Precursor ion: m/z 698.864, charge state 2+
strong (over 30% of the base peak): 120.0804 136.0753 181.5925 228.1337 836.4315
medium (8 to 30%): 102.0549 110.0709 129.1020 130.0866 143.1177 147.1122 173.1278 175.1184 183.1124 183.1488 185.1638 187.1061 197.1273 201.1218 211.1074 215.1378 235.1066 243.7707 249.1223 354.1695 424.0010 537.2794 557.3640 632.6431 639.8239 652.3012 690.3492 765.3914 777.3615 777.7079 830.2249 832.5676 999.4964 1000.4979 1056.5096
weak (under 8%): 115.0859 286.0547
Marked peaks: 175.12 = y1 +R, 537.28 = y4 +YAQ, 652.30 = y5 +D, 765.39 = y6 +L, 836.43 = y7 +A, 999.50 = y8 +Y, 1056.51 = y9 +G, 228.13 = b2 +LN, 211.11 = b2-NH3, 690.35 = p-NH3++, 136.08 = imm(Y), 1000.50 = y8 iso1
Peptide: LNLGYALDYAQR
Conf.: firm, 99%
Mods: none; Calculated monoisotopic mass: 1395.7147 Da; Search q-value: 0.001; Cleavage: one end was not made by the enzyme

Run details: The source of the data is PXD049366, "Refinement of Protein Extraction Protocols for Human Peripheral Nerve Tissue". Sample origin: Homo sapiens. The sample: material: sural nerve tissue, fresh frozen; extract: RIPA buffer then 8 M urea, Bullet Blender; dose: 10000 µg tissue. Protein digestion was performed with trypsin. Acquired on Orbitrap Eclipse with HCD.